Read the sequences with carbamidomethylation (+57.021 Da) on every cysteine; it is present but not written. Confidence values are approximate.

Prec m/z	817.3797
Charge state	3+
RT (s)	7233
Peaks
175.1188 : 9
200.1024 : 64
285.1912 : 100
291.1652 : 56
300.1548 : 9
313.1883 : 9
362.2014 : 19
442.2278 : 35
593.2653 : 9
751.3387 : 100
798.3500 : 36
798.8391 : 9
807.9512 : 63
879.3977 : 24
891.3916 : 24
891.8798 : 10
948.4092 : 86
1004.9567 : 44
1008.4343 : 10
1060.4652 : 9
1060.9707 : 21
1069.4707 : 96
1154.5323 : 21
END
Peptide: AAGIEINWSGKDEAEQGTCAASGK, 99%
Chemical formula: C101H160N30O39S
Precursor error: -0.3 ppm
Explained intensity: 89%
Bond coverage: 13 of 23
Source protein: GDP-mannose 4,6-dehydratase (gmd, Q88LX8)
Residues: 274-297
Neutral mass: 2449.117 Da
Order not shown by the fragments: S9-A14, G17-T18, C19-A20, S22-K24
Ions assigned:
200.1024: b(3)
285.1912: a(4)
291.1652: y(3)
300.1548: int GIE
313.1883: b(4)
362.2014: y(4)
442.2278: b(5)
593.2653: y(6)
751.3387: y(8)
798.3500: y(16)^2+
879.3977: y(9)
891.3916: y(17)^2+
948.4092: y(18)^2+
1004.9567: y(19)^2+
1008.4343: y(10)
1060.4652: y(20)-18^2+
1060.9707: y(20)-17^2+
1069.4707: y(20)^2+
1154.5323: y(22)^2+

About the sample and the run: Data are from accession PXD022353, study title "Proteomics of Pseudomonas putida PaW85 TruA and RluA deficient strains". Biological source: Pseudomonas putida KT2440. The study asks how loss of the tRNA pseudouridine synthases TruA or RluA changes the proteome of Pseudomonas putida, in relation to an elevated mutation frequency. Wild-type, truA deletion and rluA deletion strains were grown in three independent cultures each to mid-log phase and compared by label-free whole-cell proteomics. For digestion, trypsin was used. Measurements were performed with LTQ Orbitrap XL as the instrument.